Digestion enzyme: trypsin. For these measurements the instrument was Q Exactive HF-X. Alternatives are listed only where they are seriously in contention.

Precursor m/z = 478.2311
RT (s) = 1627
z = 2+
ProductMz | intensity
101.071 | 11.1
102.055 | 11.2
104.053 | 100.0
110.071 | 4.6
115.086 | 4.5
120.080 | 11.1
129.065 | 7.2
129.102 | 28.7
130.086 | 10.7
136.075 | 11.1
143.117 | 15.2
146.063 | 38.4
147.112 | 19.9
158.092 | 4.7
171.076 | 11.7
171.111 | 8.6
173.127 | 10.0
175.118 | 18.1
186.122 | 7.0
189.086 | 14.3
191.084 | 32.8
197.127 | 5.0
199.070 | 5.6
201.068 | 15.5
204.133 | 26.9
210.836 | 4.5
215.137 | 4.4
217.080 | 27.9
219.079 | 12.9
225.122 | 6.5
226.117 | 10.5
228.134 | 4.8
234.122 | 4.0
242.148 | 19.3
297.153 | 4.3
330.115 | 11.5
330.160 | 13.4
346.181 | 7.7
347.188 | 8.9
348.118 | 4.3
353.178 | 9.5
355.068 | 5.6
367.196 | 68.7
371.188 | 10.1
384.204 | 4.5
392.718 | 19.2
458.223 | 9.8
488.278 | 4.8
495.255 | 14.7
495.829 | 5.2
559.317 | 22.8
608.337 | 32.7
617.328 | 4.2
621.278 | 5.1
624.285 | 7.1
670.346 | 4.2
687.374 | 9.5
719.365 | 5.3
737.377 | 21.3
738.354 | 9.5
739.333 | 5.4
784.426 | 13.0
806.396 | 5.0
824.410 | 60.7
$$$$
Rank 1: MSELQYGK
Reliability: 0.99
Precursor error: -0.4 ppm | Backbone bonds with an ion: 7 of 7 | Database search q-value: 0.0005 | Neutral mass: 954.448 Da
Fragment matches:
- imm Q, 101.071
- imm E, 102.055
- imm M, 104.053
- y1-H2O+, 129.102
- y1-NH3+, 130.086
- imm Y, 136.075
- y1+, 147.112
- y2-H2O+, 186.122
- SE-CO internal, 189.086
- a2+, 191.084
- SE-H2O internal, 199.070
- b2-H2O+, 201.068
- y2+, 204.133
- SE internal, 217.080
- b2+, 219.079
- LQ internal, 242.148
- b3+, 348.118
- ELQ-H2O internal, 353.178
- y3+, 367.196
- ELQ internal, 371.188
- SELQ internal, 458.223
- y4+, 495.255
- y5+, 608.337
- y6-H2O+, 719.365
- y6+, 737.377
- y7-H2O+, 806.396
- y7+, 824.410